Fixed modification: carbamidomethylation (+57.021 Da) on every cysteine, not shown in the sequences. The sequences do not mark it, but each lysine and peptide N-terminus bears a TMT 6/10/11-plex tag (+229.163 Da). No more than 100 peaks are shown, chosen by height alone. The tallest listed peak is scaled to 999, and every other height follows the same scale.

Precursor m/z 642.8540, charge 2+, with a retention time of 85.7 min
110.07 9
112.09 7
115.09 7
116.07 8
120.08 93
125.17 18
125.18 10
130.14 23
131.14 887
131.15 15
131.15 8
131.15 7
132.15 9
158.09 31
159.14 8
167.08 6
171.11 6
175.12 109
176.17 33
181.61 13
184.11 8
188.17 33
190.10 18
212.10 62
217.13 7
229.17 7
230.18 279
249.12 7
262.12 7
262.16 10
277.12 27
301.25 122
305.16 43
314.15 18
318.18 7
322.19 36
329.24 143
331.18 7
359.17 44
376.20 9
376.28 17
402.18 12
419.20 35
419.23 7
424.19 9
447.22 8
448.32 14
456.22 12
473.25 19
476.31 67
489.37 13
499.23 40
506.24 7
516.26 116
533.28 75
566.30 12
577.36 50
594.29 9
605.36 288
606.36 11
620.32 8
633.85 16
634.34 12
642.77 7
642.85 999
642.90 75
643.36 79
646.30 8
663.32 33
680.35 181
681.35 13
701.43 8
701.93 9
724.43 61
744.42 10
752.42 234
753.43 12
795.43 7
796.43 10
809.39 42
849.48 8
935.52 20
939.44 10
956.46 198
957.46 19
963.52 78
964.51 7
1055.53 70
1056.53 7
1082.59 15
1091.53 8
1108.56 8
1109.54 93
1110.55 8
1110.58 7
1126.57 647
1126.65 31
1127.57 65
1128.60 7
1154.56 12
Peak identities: 175.12 = y1 +R; 322.19 = y2 +F; 533.28 = y4 +PN; 680.35 = y5 +F; 809.39 = y6 +E; 956.46 = y7 +F; 476.31 = b2 +VF; 605.36 = b3 +E; 752.42 = b4 +F; 849.48 = b5 +P; 963.52 = b6 +N; 1110.58 = b7 +F; 158.09 = y1-NH3; 305.16 = y2-NH3; 419.20 = y3-NH3; 516.26 = y4-NH3; 663.32 = y5-NH3; 939.44 = y7-NH3; 448.32 = a2; 577.36 = a3; 935.52 = a6; 1082.59 = a7; 633.85 = parent-H2O++; 634.34 = parent-NH3++; 642.85 = parent++; 184.11 = internal PN-CO; 212.10 = internal PN; 249.12 = internal FE-CO; 262.12 = internal NF; 277.12 = internal FE; 359.17 = internal FPN; 424.19 = internal FEF; 506.24 = internal FPNF; 112.09 = imm R-NH3; 120.08 = imm F; 130.14 = reporter; 131.14 = reporter; 131.15 = reporter; 131.15 = reporter; 606.36 = b3 isotope; 643.36 = parent++ isotope; 681.35 = y5 isotope; 753.43 = b4 isotope; 957.46 = y7 isotope
Plausible peptides:
1. VFEFPNFR [very high, 99%]
Mods: only the fixed ones
Formula: C60[13C]4H90N13[15N]O14
Theoretical neutral mass: 1283.6865 Da
Explained intensity: 66%
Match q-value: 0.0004
Taxon: Escherichia coli
Observed mass: 1283.693 Da

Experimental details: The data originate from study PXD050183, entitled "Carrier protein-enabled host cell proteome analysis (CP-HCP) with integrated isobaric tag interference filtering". Biological source: Escherichia coli. Sample details: strain: DH5-alpha; material: cell lysate digest; medium: LB broth. Protease for the digest: trypsin. Note that the data were acquired on Orbitrap Fusion with HCD fragmentation.